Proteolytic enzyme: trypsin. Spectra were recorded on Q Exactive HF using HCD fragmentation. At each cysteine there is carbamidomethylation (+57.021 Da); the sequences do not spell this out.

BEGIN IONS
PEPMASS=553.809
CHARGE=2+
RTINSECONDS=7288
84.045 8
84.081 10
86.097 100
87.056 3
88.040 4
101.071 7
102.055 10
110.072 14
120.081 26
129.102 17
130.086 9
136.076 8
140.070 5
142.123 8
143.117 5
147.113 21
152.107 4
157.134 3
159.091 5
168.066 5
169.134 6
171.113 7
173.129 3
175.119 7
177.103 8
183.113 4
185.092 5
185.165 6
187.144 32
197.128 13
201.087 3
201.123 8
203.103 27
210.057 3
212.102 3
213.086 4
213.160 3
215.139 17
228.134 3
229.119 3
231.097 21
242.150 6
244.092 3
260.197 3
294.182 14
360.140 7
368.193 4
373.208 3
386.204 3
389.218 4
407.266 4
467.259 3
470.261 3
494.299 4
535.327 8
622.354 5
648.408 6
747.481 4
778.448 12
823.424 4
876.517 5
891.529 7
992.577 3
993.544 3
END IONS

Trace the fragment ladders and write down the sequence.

In neutral form, the 2+ precursor at m/z 553.809 has a mass of 1105.603 Da.

Beginning at water plus a proton (19.018), read the y ions from the C-terminus:
y1 147.113: +128.095 = K
y2 294.182: +147.069 = F
y3 407.266: +113.084 = L/I
y(n) 535.327: +128.061 = a gap that could be Q, or A + G
y(n) 648.408: +113.081 = L/I
y(n) 747.481: +99.073 = V
y(n) 876.517: +129.036 = E
Delta mass, final y ion to intact peptide (MH+): 230.09 = a gap that could be E + T, or M + V

Take a proton (1.007) as the start and read the b series from the N-terminus:
b2 231.097: +230.090 = a gap that could be E + T, or M + V
b3 360.140: +129.043 = E

Result: [230.090 Da]EVL[128.061 Da]LFK, incomplete where a mass is shown. Mass does not tell L from I, so L stands for either.

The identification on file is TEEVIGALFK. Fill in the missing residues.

The gap of 230.090 is TE, calculated 230.090.
The gap of 128.061 is GA, calculated 128.059.
Calculated mass 1105.602 Da; observed 1105.603 Da.

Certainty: 99%
Annotated peaks:
immonium E-H2O 84.045
immonium K-NH3 84.081
immonium L/I 86.097
immonium E 102.055
immonium F 120.081
y1-H2O+ 129.102
y1-NH3+ 130.086
internal IG-CO 143.117
y1+ 147.113
internal IG 171.113
internal VI-CO 185.165
internal EV-CO 201.123
a2+ 203.103
b2-H2O+ 213.086
internal VI 213.160
internal EV 229.119
b2+ 231.097
internal IGA 242.150
y2+ 294.182
b3+ 360.140
internal GALF 389.218
y3+ 407.266
y5+ 535.327
y6+ 648.408
y7+ 747.481
y8+ 876.517